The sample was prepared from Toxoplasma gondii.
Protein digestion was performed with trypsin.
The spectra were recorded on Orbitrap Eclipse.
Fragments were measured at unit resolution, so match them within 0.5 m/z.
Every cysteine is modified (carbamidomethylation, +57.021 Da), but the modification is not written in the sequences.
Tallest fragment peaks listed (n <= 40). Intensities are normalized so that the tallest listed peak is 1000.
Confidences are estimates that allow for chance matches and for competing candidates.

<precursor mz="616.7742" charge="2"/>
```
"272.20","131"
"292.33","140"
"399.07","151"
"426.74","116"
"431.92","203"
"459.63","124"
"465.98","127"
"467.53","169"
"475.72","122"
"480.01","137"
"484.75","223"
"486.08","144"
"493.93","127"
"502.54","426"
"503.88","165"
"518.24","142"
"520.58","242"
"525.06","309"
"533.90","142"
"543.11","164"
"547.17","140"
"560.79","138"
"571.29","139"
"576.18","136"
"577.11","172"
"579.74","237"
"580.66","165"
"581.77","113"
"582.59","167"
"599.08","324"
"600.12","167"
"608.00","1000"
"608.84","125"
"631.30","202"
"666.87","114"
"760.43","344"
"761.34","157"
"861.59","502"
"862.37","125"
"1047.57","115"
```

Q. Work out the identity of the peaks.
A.
y2+ +PR	272.20
y4+ +ET	502.54
y5+ +E	631.30
y6+ +E	760.43
y7+ +T	861.59
y9+ +GE	1047.57
precursor-H2O++	608.00
y6+ isotope	761.34

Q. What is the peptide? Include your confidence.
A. QGGETEEETPR
Reliability: 0.99